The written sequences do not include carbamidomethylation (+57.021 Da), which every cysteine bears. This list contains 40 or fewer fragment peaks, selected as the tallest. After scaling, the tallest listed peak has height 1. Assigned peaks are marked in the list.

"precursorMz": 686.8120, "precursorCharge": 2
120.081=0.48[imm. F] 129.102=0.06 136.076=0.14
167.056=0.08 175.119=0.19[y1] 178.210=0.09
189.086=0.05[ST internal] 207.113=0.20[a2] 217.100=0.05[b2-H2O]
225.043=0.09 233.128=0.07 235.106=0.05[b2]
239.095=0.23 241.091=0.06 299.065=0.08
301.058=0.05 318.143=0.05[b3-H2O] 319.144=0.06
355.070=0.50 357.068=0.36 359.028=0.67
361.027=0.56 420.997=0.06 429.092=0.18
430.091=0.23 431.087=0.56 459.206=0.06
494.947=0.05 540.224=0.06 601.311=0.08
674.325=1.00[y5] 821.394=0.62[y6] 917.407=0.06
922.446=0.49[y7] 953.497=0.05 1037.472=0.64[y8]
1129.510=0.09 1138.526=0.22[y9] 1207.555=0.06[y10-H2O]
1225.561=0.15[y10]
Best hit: FSTN[Deamidated]TFPSWER
Conf.: near certain
Formula: C63H85N15O20; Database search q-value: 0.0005; Precursor neutral mass: 1371.609 Da

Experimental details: The study covers Spodoptera frugiperda and Trichoplusia ni. Sample conditions: strain: High Five; material: cells; extract: tryptic peptides, high pH reversed-phase prefractionated; method: MaxQuant Andromeda peak list, HCD FTMS. Proteolysis: trypsin. The software merged each recognised isotope cluster into one peak at charge 1.